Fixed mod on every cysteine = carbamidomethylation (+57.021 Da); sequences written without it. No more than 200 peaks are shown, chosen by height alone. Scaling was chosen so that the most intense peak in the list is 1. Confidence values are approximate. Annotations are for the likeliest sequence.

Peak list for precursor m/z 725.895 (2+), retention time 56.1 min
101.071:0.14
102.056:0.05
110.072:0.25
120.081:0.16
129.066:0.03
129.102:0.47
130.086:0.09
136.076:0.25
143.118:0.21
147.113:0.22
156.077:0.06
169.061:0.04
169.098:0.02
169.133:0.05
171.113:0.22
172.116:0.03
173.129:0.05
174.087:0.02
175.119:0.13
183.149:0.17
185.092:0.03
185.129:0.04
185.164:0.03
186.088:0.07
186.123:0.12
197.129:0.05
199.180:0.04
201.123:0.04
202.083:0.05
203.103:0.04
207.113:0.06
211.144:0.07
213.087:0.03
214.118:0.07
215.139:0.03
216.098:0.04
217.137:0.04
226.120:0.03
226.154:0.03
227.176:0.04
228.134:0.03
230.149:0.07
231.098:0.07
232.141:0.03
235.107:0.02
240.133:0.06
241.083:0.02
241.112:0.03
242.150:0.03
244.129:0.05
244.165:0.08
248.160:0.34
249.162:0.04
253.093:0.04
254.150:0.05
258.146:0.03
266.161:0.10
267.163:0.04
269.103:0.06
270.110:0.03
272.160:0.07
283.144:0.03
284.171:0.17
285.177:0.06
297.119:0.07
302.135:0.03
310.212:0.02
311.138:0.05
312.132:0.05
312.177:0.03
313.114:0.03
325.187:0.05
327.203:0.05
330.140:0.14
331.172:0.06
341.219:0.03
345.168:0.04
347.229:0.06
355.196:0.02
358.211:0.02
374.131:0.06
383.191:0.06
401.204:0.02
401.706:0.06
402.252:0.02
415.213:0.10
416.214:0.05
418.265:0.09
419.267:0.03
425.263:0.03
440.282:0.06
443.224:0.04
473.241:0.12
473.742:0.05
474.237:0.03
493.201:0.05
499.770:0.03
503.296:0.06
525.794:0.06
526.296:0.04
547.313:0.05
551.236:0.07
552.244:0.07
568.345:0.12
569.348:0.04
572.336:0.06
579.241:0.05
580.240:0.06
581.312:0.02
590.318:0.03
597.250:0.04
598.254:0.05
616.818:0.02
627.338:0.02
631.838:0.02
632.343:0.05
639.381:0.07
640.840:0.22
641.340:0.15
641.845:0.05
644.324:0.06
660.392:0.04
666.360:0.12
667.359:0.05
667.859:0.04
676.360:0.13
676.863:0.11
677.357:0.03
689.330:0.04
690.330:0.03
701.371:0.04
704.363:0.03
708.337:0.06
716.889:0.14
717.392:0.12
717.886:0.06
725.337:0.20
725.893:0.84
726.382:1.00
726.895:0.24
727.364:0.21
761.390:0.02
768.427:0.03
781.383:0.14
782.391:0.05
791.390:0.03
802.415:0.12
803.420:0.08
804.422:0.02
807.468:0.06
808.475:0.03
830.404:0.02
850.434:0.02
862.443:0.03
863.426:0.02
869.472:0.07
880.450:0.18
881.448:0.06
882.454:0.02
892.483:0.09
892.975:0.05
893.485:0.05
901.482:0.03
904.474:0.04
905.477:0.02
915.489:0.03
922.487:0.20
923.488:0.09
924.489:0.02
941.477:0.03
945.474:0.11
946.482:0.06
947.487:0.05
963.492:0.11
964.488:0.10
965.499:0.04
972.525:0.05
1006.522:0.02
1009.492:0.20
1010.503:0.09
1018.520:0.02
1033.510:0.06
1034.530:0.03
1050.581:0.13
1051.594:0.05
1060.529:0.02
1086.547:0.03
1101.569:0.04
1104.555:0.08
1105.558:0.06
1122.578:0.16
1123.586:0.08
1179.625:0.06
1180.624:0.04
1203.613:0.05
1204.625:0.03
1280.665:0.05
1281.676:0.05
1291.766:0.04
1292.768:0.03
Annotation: [(102.056, "immonium E"), (120.081, "immonium F"), (129.102, "y_1-H2O"), (130.086, "y_1-NH3"), (143.118, "a_2"), (147.113, "y_1"), (171.113, "b_2"), (172.116, "b_2 isotope"), (230.149, "y_2-H2O"), (244.165, "a_3"), (248.160, "y_2"), (249.162, "y_2 isotope"), (254.150, "b_3-H2O"), (272.160, "b_3"), (302.135, "int. ATE"), (347.229, "y_3"), (383.191, "b_4-H2O"), (401.204, "b_4"), (418.265, "y_4"), (419.267, "y_4 isotope"), (525.794, "y_9++"), (526.296, "y_9++ isotope"), (547.313, "y_5"), (581.312, "y_10-H2O++"), (590.318, "y_10++"), (631.838, "y_11-H2O++"), (640.840, "y_11++"), (641.340, "y_11++ isotope"), (641.845, "y_11++ 2nd isotope"), (644.324, "b_6"), (660.392, "y_6"), (676.360, "y_12++"), (676.863, "y_12++ isotope"), (716.889, "parent-H2O++"), (717.392, "parent-H2O++ isotope"), (725.893, "parent++"), (791.390, "b_7"), (807.468, "y_7"), (808.475, "y_7 isotope"), (904.474, "b_8"), (905.477, "b_8 isotope"), (922.487, "y_8"), (923.488, "y_8 isotope"), (924.489, "y_8 2nd isotope"), (1033.510, "b_9"), (1050.581, "y_9"), (1051.594, "y_9 isotope"), (1086.547, "b_10-H2O"), (1104.555, "b_10"), (1105.558, "b_10 isotope"), (1179.625, "y_10"), (1180.624, "y_10 isotope"), (1280.665, "y_11"), (1281.676, "y_11 isotope")]
Best match: VATEKDFLEAVTK
Confidence: confident
Mods: none | Molecular formula: C65H107N15O22 | Calculated mass: 1449.7715 Da | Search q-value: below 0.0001 | Organism: Nasonia vitripennis | Measured neutral mass: 1449.775 Da | Order not shown by the fragments: none

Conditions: The sample was sourced from Nasonia vitripennis. Proteins were subjected to digestion with trypsin. Spectrometer: Q Exactive HF.